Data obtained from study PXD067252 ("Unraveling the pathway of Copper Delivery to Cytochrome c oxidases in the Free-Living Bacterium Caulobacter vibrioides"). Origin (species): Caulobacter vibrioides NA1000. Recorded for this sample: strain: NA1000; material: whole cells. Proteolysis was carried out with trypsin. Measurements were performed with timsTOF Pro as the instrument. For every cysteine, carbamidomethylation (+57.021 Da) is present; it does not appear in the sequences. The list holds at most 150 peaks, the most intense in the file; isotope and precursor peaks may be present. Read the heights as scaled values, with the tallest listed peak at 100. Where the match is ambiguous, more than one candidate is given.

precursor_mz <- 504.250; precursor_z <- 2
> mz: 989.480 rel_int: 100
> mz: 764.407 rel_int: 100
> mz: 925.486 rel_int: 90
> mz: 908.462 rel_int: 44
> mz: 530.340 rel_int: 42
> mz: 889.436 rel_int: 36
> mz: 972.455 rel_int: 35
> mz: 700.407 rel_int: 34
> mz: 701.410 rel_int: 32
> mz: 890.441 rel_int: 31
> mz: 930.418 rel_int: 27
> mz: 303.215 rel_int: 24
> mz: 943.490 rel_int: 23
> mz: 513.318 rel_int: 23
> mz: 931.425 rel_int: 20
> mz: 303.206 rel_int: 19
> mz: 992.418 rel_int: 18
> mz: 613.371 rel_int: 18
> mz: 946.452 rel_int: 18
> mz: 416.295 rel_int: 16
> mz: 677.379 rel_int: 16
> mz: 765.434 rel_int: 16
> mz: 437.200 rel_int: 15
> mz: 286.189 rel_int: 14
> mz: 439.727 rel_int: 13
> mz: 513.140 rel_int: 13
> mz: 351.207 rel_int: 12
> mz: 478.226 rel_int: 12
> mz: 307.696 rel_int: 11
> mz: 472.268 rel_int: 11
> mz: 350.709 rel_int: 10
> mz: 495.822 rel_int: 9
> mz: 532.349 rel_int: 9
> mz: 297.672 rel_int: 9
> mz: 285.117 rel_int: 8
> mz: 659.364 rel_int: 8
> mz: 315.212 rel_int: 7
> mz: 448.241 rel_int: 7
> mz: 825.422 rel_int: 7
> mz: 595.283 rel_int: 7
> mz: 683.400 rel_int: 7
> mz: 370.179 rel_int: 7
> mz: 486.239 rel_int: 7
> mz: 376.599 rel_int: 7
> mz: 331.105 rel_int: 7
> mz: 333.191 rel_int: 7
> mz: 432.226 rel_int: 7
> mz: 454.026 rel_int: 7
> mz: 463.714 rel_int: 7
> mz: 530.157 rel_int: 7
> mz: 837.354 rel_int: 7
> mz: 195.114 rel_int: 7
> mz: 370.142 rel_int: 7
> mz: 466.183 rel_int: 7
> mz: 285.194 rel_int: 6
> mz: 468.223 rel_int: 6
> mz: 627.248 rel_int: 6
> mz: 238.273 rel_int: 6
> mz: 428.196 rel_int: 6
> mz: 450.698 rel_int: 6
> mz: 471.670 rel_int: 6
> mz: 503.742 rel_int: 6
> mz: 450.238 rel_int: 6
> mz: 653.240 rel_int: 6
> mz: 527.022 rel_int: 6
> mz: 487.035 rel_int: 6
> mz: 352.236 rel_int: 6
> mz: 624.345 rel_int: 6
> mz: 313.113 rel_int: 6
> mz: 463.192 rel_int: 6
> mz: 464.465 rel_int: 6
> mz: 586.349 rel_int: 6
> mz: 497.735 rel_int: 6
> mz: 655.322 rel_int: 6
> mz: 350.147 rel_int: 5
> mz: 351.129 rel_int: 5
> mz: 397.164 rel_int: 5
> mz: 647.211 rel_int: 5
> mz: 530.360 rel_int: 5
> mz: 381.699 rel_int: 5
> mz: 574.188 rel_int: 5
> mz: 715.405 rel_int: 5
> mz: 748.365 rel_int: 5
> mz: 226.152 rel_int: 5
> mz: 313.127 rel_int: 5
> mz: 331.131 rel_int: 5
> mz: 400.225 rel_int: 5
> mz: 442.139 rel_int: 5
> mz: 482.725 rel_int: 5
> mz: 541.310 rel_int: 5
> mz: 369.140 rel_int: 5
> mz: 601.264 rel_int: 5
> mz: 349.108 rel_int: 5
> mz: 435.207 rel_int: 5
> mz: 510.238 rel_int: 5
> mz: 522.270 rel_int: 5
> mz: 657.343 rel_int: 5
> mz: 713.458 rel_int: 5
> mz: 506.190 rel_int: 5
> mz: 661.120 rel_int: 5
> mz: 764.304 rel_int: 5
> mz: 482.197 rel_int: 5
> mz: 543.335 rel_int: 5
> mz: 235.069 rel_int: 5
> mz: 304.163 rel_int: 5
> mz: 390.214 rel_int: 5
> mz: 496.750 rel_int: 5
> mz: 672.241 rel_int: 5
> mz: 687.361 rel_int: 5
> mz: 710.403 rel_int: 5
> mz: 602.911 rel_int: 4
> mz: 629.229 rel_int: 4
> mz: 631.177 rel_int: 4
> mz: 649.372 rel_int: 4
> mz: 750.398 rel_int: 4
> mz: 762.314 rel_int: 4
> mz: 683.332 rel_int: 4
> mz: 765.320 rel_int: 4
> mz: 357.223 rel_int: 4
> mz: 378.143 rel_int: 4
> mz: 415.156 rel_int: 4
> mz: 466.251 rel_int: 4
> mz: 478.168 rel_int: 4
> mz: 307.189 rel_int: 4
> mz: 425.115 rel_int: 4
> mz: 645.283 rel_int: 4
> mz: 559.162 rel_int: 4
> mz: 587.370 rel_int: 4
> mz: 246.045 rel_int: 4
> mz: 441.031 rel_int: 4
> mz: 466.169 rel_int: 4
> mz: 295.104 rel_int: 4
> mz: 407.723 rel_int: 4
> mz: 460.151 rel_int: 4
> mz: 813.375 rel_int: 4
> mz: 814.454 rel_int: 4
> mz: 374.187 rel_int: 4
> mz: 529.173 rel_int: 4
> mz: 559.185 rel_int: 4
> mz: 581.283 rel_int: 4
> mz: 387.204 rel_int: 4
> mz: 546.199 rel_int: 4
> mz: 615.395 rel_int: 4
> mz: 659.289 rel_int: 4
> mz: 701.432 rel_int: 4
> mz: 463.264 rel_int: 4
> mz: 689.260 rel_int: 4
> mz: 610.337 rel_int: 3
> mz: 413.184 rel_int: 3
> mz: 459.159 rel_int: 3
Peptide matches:
1. ENSM[Oxidation]NIKR 0.99
Calculated mass: 1006.4866 Da; Share of listed intensity explained: 23%; Backbone bonds with an ion: 6 of 7; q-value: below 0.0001; Organism: Caulobacter vibrioides
Marked peaks: 764.407 -> y6; 530.340 -> y4; 700.407 -> y6-CH4SO; 701.410 -> y6-CH4SO+i; 303.215 -> y2; 513.318 -> y4-NH3; 416.295 -> y3; 677.379 -> y5; 286.189 -> y2-NH3; 439.727 -> y7²⁺; 313.113 -> b3-H2O; 574.188 -> b5-H2O; 331.131 -> b3; 478.168 -> b4; 460.151 -> b4-H2O; 814.454 -> y7-CH4SO; 374.187 -> y6-NH3²⁺